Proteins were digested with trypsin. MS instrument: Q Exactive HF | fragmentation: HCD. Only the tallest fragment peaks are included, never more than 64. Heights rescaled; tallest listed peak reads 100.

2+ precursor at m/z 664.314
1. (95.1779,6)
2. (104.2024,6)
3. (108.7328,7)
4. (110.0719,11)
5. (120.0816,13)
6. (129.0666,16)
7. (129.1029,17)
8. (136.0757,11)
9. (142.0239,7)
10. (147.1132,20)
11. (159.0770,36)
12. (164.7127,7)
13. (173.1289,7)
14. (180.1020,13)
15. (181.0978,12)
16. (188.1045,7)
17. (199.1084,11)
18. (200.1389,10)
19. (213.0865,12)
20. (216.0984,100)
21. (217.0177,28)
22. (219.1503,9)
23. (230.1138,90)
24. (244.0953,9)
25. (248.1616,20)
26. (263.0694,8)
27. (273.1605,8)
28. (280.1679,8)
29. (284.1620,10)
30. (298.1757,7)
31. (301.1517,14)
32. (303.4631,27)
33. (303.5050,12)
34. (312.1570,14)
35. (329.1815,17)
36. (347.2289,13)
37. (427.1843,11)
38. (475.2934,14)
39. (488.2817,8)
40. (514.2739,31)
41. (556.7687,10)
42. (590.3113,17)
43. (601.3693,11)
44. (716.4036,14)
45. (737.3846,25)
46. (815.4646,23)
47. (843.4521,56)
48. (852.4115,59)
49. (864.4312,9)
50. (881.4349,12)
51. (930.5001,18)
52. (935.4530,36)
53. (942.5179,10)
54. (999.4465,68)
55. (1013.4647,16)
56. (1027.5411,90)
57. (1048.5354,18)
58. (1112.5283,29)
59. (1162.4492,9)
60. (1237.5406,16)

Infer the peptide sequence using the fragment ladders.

Charge 2+ and m/z 664.314 put the neutral mass of the precursor at 1326.613 Da.

y series read C-terminus first; origin at water plus a proton (19.018):
y1 147.1132: +128.0954 = K
y2 248.1616: +101.0484 = T
y3 347.2289: +99.0673 = V
y4 475.2934: +128.0645 = Q
y5 590.3113: +115.0179 = D
y6 737.3846: +147.0733 = F
y7 852.4115: +115.0269 = D
y8 999.4465: +147.0350 = M(+15.99)
y9 1112.5283: +113.0818 = L/I
Gap from the last y ion to MH+: 215.09 = a gap, perhaps N + T, or Q + S

b series, read from the N-terminus, starting from a proton (1.007):
b2 216.0984: +215.0911 = a gap, perhaps N + T, or Q + S
b3 329.1815: +113.0831 = L/I

Sequence with mass gaps: (215.0911 Da)LM[+15.9949]DFDQVTK. I and L are not distinguished.

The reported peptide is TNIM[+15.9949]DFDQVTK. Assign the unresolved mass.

215.0911 Da is TN, whose residues add up to 215.091.
The peptide's calculated mass is 1326.613 Da.

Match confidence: confident
Fragment annotation: 147.11 -> y1+, 248.16 -> y2+, 347.23 -> y3+, 475.29 -> y4+, 590.31 -> y5+, 737.38 -> y6+, 852.41 -> y7+, 999.45 -> y8+, 1112.53 -> y9+, 556.77 -> y9++, 216.10 -> b2+, 329.18 -> b3+, 129.10 -> y1-H2O+, 935.45 -> y8-CH4SO+, 1048.54 -> y9-CH4SO+, 312.16 -> b3-NH3+, 188.10 -> a2+, 120.08 -> immonium F
Probable co-eluting peptide: TGAAPDVDINNIK, charge 2, m/z 664.35; its peaks: 159.08 -> b2+, 230.11 -> b3+, 301.15 -> b4+, 488.28 -> y4+, 601.37 -> y5+, 815.46 -> y7+, 1027.54 -> y9+